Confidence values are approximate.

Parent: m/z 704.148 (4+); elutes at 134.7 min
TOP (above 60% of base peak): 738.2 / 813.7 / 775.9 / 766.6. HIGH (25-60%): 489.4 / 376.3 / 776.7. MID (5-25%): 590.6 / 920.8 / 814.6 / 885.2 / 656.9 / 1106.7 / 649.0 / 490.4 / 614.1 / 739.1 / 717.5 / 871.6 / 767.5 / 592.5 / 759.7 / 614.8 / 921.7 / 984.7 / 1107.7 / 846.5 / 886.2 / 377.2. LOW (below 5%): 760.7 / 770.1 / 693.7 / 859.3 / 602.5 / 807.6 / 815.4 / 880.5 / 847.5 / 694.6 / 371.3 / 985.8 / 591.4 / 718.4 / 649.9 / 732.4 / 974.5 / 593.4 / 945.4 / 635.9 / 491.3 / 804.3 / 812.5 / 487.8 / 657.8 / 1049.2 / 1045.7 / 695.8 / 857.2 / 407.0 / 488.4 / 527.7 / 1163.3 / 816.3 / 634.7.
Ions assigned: 376.3 (y1 +K(+229.16)), 489.4 (y2 +L), 602.5 (y3 +I), 717.5 (y4 +D), 846.5 (y5 +E), 974.5 (y6 +Q), 1045.7 (y7 +A), 759.7 (y9++ +DK(+229.16)), 880.5 (y11++ +EL), 812.5 (b5), 592.5 (b8++ +LEE), 649.0 (b9++ +L), 885.2 (b11++ +DK(+229.16)), 590.6 (b11+++), 920.8 (b12++ +A), 614.1 (b12+++), 984.7 (b13++ +Q), 656.9 (b13+++), 1049.2 (b14++ +E), 1106.7 (b15++ +D), 738.2 (b15+++), 775.9 (b16+++ +I), 813.7 (b17+++ +L), 871.6 (y11-H2O++), 377.2 (y1 iso1), 490.4 (y2 iso1), 718.4 (y4 iso1), 847.5 (y5 iso1)
Rank 1: (+229.16)-HSNLMLEELDK(+229.16)AQEDILK(+229.16)
Estimated probability: 99%
Other possibilities: -
PTMs: a TMT 6/10/11-plex tag on the N-terminus, a TMT 6/10/11-plex tag on K11 and a TMT 6/10/11-plex tag on K18; Molecular formula: C115[13C]12H212N27[15N]3O38S; Share of listed intensity explained: 70%; Backbone bonds with an ion: 11 of 17; Protein match: Band 4.1-like protein 2 (EPB41L2, O43491); Precursor neutral mass: 2812.563 Da; Order not fixed by the main ion series: H1-M5, L6-E7, D10-K11

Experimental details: Species sampled: Homo sapiens. Enzyme: trypsin. The fragmentation method was CID, and the measurements were made on Orbitrap Fusion. Fragment masses are of low resolution, good to about 0.5 m/z.